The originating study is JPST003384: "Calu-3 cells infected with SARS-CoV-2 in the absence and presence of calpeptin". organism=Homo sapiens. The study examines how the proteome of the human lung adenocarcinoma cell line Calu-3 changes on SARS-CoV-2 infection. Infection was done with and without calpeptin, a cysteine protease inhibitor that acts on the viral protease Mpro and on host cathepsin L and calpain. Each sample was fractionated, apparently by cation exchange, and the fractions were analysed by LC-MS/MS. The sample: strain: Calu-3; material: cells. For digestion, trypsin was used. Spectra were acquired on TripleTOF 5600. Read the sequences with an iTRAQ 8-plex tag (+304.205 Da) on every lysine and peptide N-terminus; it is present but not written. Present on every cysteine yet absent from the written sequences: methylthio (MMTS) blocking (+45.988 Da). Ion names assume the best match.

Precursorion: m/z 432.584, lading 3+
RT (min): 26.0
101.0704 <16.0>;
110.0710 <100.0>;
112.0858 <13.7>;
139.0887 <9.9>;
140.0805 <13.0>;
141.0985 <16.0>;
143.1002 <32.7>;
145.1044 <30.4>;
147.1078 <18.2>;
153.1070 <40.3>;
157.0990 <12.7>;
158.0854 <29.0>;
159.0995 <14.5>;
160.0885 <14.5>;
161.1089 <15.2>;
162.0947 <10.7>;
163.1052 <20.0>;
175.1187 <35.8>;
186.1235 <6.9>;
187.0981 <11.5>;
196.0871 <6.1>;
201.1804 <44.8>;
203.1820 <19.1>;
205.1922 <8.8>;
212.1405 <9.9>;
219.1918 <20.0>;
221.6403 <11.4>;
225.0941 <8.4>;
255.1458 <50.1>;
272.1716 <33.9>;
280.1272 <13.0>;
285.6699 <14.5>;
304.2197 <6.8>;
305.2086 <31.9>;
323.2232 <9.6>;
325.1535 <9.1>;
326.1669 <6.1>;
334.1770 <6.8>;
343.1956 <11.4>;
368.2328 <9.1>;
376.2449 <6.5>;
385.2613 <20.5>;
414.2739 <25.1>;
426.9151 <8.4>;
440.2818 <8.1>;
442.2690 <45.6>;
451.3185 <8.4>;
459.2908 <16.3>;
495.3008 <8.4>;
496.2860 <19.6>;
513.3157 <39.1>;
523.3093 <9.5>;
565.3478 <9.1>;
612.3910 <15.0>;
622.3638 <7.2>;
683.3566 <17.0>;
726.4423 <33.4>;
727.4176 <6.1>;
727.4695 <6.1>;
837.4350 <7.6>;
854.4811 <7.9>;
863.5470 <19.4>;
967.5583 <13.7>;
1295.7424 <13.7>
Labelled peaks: 175.12 = y1 +R, 272.17 = y2 +P, 385.26 = y3 +L, 513.32 = y4 +Q, 612.39 = y5 +V, 854.48 = y7 +QN, 442.27 = b1 +H, 221.64 = b1^2, 285.67 = b2^2 +Q, 255.15 = y2-17, 368.23 = y3-17, 496.29 = y4-17, 334.18 = b3-17^2, 414.27 = a1, 426.92 = p-17^3, 101.07 = Imm-Q, 110.07 = Imm-H, 112.09 = Imm-R-17
Assignment: HQNVQLPR 90%
Chemical formula: C49[13C]7H94N19[15N]O15; Calculated monoisotopic mass: 1294.7413 Da; Bonds covered: 7 of 7; Protein: Polypyrimidine tract-binding protein 1 (PTBP1, P26599); Protein positions: 437-444; Protein's organism: Homo sapiens; Precursor neutral mass: 1294.730 Da; Order taken from the database: none